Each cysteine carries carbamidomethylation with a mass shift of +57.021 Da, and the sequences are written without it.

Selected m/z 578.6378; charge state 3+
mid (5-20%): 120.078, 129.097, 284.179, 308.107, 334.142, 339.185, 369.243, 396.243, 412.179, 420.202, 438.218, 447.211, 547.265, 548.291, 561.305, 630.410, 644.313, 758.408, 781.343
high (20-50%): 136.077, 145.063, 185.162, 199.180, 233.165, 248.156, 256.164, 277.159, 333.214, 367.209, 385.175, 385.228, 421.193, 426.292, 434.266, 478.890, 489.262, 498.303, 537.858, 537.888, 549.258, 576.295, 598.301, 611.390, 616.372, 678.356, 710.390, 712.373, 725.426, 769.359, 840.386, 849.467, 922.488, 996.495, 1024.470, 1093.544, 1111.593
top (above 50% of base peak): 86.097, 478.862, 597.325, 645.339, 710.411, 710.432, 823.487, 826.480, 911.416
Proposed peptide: FCLQYGAALIYTSVK
Chance of being right: 0.99
PTMs: only the fixed ones
Elemental formula: C81H124N18O22S
Calculated monoisotopic mass: 1732.8858 Da
Explained intensity: 31%
Backbone bonds with an ion: 9 of 14
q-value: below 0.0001
Order taken from the database: F1-C2, Y5-A7, S13-K15
Marked peaks:
  333.214 y3+ +SVK
  434.266 y4+ +T
  597.325 y5+ +Y
  710.411 y6+ +I
  823.487 y7+ +L
  308.107 b2+ +FC
  421.193 b3+ +L
  549.258 b4+ +Q
  840.386 b7+ +YGA
  911.416 b8+ +A
  256.164 AAL internal
  86.097 immonium L/I
  120.078 immonium F
  136.077 immonium Y

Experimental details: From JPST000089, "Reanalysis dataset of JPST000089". The sample was sourced from Homo sapiens. Fibroblast protein digest analysed without prefractionation on a 2 m monolithic silica C18 capillary column, TripleTOF 5600; searched with ProteinPilot, X!Tandem and Comet against UniProt/Swiss-Prot human, 1% FDR by target-decoy. Sample details: strain: TIG-120; material: dermal fibroblast cells. Peptides were produced with trypsin as the protease. Source instrument: TripleTOF 5600.